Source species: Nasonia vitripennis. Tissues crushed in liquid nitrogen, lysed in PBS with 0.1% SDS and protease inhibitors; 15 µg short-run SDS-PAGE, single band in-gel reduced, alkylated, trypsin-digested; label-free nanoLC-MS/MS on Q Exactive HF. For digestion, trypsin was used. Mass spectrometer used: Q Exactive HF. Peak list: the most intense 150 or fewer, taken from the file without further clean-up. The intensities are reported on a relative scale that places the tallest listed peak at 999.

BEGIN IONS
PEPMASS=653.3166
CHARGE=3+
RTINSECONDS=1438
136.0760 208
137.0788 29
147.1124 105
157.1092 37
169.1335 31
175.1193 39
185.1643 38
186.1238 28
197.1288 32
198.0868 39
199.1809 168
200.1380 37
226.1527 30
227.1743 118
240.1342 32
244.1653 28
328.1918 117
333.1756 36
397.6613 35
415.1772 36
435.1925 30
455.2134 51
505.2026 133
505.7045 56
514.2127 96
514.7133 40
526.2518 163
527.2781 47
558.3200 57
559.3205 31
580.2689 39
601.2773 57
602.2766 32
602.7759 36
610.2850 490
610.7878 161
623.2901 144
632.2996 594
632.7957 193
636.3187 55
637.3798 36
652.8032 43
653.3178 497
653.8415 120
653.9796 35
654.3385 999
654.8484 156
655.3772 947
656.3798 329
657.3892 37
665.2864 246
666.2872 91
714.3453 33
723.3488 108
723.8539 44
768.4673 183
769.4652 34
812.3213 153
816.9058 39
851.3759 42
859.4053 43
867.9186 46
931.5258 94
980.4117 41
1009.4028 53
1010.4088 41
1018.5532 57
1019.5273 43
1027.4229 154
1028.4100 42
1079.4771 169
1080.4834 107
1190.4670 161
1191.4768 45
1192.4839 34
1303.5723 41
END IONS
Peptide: RYDTEM(ox)QSYIPPKGEK
Est. probability: 99%
Runners-up: n/a
Chemical formula: C85H132N22O29S | Precursor error: +1.5 ppm | Matched intensity: 47% | Bond coverage: 11 of 15 | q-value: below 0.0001 | Residues whose order the peaks leave open: Y2-D3, T4-E5, P12-K13, G14-E15
Labelled peaks: 147.1124 is y1, 333.1756 is y3, 558.3200 is y5, 655.3772 is y6, 328.1918 is y6²⁺, 768.4673 is y7, 931.5258 is y8, 1018.5532 is y9, 601.2773 is y15³⁺, 435.1925 is b3, 665.2864 is b5, 812.3213 is b6, 1027.4229 is b8, 514.2127 is b8²⁺, 1190.4670 is b9, 1303.5723 is b10, 397.6613 is b6-H2O²⁺, 1009.4028 is b8-H2O, 505.2026 is b8-H2O²⁺, 653.3178 is p³⁺, 186.1238 is KG internal, 226.1527 is PK internal, 136.0760 is Imm-Y, 137.0788 is Imm-Y 13C, 505.7045 is b8-H2O²⁺ 13C, 514.7133 is b8²⁺ 13C, 559.3205 is y5 13C, 656.3798 is y6 13C, 657.3892 is y6 13C2, 666.2872 is b5 13C, 769.4652 is y7 13C, 1010.4088 is b8-H2O 13C, 1191.4768 is b9 13C, 1192.4839 is b9 13C2